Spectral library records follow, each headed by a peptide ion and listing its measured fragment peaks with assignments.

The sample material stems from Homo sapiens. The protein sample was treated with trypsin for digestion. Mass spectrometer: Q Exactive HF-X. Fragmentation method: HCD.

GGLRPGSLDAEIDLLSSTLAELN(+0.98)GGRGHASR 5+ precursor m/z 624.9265
215.138 152
217.081 168
225.523 135
228.134 129 b3
229.118 276
288.118 255
301.193 130
317.065 999
342.202 153 internal IDL
353.212 133
399.210 301 y8^2
456.721 210 y9^2
470.223 131 internal PGSLD
475.245 147
485.281 281
507.164 138
513.268 139 y10^2
527.273 200 y5
533.338 201
572.659 266
577.783 193 y11^2
580.342 288
603.625 128
603.960 252
608.335 134
613.307 669 y12^2
641.318 175 b13^2
669.300 239
669.850 475 y13^2
670.337 183
692.344 185
708.359 232
720.366 539 y14^2
730.403 152
741.874 326
745.866 157
763.880 339 y15^2
772.384 274
772.884 302
776.405 251
782.376 181
791.907 239
793.028 153
807.401 784 y16^2
808.394 328
828.933 171
848.403 202
853.441 340 b9
857.962 158
858.465 219
863.935 347 y17^2
877.459 162
924.474 162 b10
961.477 182
978.498 152
1035.783 144
1053.528 296 b11
1409.517 175
1410.880 137
1765.752 169
3169.865 168
3172.197 153
3174.558 155
3179.307 139
Conf.: probable